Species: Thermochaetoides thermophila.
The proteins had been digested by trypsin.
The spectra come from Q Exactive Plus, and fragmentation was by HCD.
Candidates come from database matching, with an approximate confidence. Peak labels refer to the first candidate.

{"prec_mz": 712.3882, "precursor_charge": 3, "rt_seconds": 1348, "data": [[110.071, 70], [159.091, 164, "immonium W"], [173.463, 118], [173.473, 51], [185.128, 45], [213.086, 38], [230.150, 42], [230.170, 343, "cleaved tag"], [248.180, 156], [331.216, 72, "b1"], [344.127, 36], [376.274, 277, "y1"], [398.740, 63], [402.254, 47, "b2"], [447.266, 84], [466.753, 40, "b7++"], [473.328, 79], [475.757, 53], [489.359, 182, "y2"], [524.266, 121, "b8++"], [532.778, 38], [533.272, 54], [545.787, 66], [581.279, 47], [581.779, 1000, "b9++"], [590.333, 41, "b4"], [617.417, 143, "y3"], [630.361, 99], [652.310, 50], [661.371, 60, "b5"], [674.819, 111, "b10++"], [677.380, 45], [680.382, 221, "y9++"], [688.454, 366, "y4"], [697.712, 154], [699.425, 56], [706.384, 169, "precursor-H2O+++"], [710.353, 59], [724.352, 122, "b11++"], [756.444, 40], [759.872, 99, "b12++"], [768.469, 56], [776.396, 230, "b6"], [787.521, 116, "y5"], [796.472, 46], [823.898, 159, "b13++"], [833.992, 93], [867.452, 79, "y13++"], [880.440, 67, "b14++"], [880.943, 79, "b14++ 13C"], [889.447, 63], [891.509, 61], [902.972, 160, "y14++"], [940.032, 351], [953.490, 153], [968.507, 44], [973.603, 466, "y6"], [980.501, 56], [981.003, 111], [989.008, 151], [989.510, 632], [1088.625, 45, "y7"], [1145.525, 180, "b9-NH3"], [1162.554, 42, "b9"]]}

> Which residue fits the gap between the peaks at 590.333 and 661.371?
Gap: 71.038 | Match: alanine (A) | Residue mass: 71.037

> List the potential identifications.
(+229.16)-TASTADRDN(+0.98)WVAQLK(+229.16)
Assignment confidence: 0.99

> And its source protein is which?
Meiotic expression up-regulated protein 6 PH domain-containing protein (CTHT_0073550, G0SHV9, Chaetomium thermophilum), residues 181 to 195.

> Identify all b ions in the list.
b1, b2, b4, b5, b6, b7, b8, b9, b10, b11, b12, b13 and b14.